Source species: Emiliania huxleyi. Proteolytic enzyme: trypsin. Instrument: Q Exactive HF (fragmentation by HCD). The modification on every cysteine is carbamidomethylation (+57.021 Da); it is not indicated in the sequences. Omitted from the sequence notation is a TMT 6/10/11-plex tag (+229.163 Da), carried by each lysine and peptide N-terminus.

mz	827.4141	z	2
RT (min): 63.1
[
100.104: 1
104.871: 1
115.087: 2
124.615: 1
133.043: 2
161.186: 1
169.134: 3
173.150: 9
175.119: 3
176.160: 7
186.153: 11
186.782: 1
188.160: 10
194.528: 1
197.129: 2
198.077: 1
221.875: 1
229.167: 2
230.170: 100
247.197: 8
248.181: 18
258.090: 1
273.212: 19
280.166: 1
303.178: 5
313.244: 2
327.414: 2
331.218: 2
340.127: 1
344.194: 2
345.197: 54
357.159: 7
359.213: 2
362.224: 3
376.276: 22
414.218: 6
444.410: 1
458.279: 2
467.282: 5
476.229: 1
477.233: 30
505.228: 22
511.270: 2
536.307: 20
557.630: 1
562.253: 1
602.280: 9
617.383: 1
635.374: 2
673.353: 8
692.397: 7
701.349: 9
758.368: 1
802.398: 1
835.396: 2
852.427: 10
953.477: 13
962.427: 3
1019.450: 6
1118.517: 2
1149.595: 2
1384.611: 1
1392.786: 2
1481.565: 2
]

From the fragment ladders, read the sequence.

From precursor m/z 827.4141 and charge 2+, the neutral mass comes to 1652.814 Da.

y-ion ladder, read starting at the C-terminus, from H2O plus a proton (19.018):
y1 376.276: +357.258 = K(+229.16)
y2 536.307: +160.031 = C(+57.02)
y3 635.374: +99.067 = V
y4 692.397: +57.023 = G
y5 852.427: +160.030 = C(+57.02)
y6 953.477: +101.050 = T
y8 1149.595: +196.118 = a gap consistent with P + V
How far from the last y ion to MH+? 504.23 = a gap consistent with C(+57.02) + D, after taking off the terminal +229.16

b ions in order from the N-terminus, measured from a proton (1.007):
b1 345.197: +344.190 = D with the terminal +229.16
b2 505.228: +160.031 = C(+57.02)
b3 602.280: +97.052 = P
b4 701.349: +99.069 = V
b5 802.398: +101.049 = T
b6 962.427: +160.029 = C(+57.02)
b7 1019.450: +57.023 = G
b8 1118.517: +99.067 = V
Spacing between the final b ion and MH+ minus water: 517.29 = a gap consistent with C(+57.02) + K(+229.16)

This spectrum was matched to DCPVTCGVCK, which has a computed mass of 1652.809 Da.

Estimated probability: 0.99
Assignments:
- y1, 376.28
- y2, 536.31
- y3, 635.37
- y4, 692.40
- y5, 852.43
- y6, 953.48
- y8, 1149.60
- b1, 345.20
- b2, 505.23
- b3, 602.28
- b4, 701.35
- b5, 802.40
- b6, 962.43
- b7, 1019.45
- b8, 1118.52
- y5-17, 835.40
- a4, 673.35
- PV-28 internal, 169.13
- PV internal, 197.13
- CP internal, 258.09
- CPV internal, 357.16
- immonium C(cam), 133.04
- intact tag, 230.17